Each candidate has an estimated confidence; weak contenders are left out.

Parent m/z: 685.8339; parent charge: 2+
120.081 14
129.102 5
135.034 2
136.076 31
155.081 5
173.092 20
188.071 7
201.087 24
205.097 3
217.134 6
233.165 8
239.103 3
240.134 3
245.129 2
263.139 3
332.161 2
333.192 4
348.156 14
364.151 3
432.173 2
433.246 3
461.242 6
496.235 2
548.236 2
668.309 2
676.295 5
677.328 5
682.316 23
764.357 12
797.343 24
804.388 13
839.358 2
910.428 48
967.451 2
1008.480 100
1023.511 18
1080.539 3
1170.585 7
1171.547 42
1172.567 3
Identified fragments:
  239.10 y(2) +GY
  682.32 y(6)
  797.34 y(7) +D
  910.43 y(8) +I
  1023.51 y(9) +I
  1170.59 y(10) +F
  201.09 b(2) +AE
  348.16 b(3) +F
  461.24 b(4) +I
  1172.57 b(11)-NH3
  173.09 a(2)
  433.25 a(4)
  120.08 immonium F
  136.08 immonium Y
Peptide matches:
  AEFIIDTRDAGY: 99%
Mods: none
Precursor mass error: +1.4 ppm
Matched intensity: 49%
Organism: Homo sapiens
Precursor neutral mass: 1369.653 Da

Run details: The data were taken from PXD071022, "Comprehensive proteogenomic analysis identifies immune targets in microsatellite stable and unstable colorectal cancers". In terms of species, the sample is from Homo sapiens. Sample conditions: material: primary tumor tissue (sigmoid colon); clinical group: colon adenocarcinoma; extract: HLA class I peptides (W6/32 immunoprecipitation). Undigested sample; no protease applied. Spectrometer: Orbitrap Ascend.